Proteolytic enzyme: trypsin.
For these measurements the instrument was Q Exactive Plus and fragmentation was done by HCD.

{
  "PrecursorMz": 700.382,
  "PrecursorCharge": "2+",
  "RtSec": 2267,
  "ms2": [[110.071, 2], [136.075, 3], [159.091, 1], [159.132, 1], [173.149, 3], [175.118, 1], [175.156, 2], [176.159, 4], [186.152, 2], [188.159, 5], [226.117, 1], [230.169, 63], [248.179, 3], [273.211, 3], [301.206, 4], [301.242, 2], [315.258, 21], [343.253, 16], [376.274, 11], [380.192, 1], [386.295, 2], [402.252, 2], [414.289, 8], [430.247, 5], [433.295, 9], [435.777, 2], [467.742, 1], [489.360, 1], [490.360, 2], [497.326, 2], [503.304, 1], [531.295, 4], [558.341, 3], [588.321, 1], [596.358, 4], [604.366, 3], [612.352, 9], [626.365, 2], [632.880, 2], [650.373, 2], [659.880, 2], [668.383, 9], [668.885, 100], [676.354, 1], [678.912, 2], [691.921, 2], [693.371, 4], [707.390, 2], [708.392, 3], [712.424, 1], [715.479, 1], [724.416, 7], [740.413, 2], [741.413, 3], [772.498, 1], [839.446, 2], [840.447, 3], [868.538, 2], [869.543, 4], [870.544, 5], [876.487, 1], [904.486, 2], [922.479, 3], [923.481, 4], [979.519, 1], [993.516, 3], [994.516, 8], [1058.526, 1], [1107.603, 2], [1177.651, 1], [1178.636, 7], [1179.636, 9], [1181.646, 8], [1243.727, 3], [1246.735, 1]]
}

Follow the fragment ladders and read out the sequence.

The neutral mass of the precursor (m/z 700.382, 2+) is 1398.749 Da.

y ions, from the C-terminus, starting at water plus a proton (19.018):
y1 376.274: +357.256 = K(+229.16)
y2 433.295: +57.021 = G
y3 596.358: +163.063 = Y
y4 724.416: +128.058 = Q
y5 839.446: +115.030 = D
Delta mass, final y ion to intact peptide (MH+): 560.31 = a stretch of undetermined residues

The b-ion series, read from the N-terminus, with a start of 1.007 (one proton):
b1 343.253: +342.246 = L/I with the terminal +229.16
b2 414.289: +71.036 = A
b4 676.354: +262.065 = possibly D + M(+15.99), or M + M

The complement of y 839.446 lies 147.03 from b 414.289: M(+15.99)

The peptide assignment is [TMT6plex]-IAM[Oxidation]DQYGK[TMT6plex], for which the calculated mass is 1398.758 Da. Telling L from I takes more than these masses.

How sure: almost certain, 99%
Fragment matches:
136.075,Imm-Y
230.169,cleaved tag
315.258,a1
343.253,b1
376.274,y1
386.295,a2
414.289,b2
433.295,y2
497.326,b3-CH4SO
596.358,y3
612.352,b4-CH4SO
668.383,p-CH4SO 2+
676.354,b4
707.390,y4-NH3
724.416,y4
740.413,b5-CH4SO
839.446,y5
922.479,y6-CH4SO
993.516,y7-CH4SO